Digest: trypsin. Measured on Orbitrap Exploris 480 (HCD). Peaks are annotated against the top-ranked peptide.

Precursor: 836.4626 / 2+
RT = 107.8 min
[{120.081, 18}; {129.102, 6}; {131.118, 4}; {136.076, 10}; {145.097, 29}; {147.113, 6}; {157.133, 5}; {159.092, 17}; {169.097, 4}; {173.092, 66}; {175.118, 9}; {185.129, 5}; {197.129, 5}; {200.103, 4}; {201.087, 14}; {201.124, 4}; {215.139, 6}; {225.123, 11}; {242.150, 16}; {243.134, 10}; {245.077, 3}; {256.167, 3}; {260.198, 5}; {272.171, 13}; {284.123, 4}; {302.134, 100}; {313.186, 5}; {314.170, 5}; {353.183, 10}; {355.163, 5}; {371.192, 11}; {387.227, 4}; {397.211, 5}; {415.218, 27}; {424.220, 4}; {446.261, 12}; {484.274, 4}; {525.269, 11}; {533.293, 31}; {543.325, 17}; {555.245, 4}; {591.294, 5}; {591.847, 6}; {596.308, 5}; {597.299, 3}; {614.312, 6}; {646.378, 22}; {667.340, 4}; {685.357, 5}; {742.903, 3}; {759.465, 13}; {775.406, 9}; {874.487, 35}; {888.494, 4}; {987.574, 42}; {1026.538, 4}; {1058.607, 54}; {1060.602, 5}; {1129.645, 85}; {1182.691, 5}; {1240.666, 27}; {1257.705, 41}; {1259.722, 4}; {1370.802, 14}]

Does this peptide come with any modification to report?
No modification to report.

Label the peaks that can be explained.
y1 147.113
y2 260.198
y4 446.261
y5 533.293
y6 646.378
y7 759.465
y8 874.487
y9 987.574
y10 1058.607
y11 1129.645
y12 1257.705
y13 1370.802
b2 173.092
b3 302.134
b4 415.218
b6 614.312
b7 685.357
b10 1026.538
y1-H2O 129.102
y12-NH3 1240.666
b3-H2O 284.123
b4-H2O 397.211
b5-H2O 525.269
b6-H2O 596.308
b7-H2O 667.340
a2 145.097
a4 387.227
internal-AL-CO 157.133
internal-AL 185.129
internal-QA 200.103
internal-AE 201.087
internal-LS 201.124
internal-EL-CO 215.139
internal-EL-H2O 225.123
internal-LQ 242.150
internal-EL 243.134
internal-AAL 256.167
internal-LQA 313.186
internal-AEL 314.170
internal-ELQ-H2O 353.183
internal-ELQ 371.192

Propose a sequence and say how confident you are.
TAELQAALDILSGELK
How sure: very high

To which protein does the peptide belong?
Peptidase M23B (Pden_4473, A1BAJ3), residues 227 to 242.

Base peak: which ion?
The peak at m/z 302.134 is assigned to b3, which represents the first 3 residues (TAE), charge 1+.